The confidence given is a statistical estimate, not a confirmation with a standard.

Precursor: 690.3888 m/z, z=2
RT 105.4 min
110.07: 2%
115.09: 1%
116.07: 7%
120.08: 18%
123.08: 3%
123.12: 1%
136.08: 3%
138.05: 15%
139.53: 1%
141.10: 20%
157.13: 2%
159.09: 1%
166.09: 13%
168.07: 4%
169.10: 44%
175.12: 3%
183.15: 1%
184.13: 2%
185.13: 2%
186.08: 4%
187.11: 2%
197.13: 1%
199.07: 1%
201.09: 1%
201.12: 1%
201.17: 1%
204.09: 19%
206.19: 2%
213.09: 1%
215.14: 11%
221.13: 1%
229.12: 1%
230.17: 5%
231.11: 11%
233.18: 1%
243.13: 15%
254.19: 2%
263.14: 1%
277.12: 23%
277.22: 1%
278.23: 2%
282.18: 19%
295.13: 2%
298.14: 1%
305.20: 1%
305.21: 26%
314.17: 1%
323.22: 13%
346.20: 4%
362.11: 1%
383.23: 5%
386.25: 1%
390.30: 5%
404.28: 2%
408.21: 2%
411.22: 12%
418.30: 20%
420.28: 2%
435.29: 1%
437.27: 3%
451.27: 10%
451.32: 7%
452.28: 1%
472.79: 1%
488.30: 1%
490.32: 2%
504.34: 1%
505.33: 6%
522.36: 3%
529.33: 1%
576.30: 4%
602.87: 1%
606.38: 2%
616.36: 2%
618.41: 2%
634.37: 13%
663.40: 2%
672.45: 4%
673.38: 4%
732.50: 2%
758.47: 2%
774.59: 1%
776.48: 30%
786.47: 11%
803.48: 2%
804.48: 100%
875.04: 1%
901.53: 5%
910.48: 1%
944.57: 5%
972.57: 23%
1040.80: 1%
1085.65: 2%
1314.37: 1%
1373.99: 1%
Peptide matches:
  [TMTpro]-ISEGLPALEF (near certain)
Calculated monoisotopic mass: 1378.7669 Da
Share of listed intensity explained: 70%
Cleavages seen: 8 of 9
Source protein: Complement component C9 (C9, P02748)
Residues: 546-555
Species: Homo sapiens
Termini: one end was not made by the enzyme
Matched peaks:
| m/z | ion |
|---|---|
| 166.09 | y1 |
| 295.13 | y2 |
| 408.21 | y3 |
| 576.30 | y5 |
| 418.30 | b1 |
| 505.33 | b2 |
| 634.37 | b3 |
| 804.48 | b5 |
| 901.53 | b6 |
| 972.57 | b7 |
| 1085.65 | b8 |
| 277.12 | y2-H2O |
| 616.36 | b3-H2O |
| 673.38 | b4-H2O |
| 786.47 | b5-H2O |
| 390.30 | a1 |
| 606.38 | a3 |
| 776.48 | a5 |
| 944.57 | a7 |
| 141.10 | int(PA-CO) |
| 157.13 | int(AL-CO) |
| 169.10 | int(PA) |
| 185.13 | int(AL) |
| 215.14 | int(LE-CO) |
| 243.13 | int(LE) |
| 282.18 | int(LPA) |
| 314.17 | int(ALE) |
| 411.22 | int(PALE) |
| 120.08 | Imm-F |
| 305.21 | intact tag |

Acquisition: This sample is of Homo sapiens origin. The peptides come from proteins digested with trypsin. The instrument was Orbitrap Exploris 480, and the fragmentation method was HCD.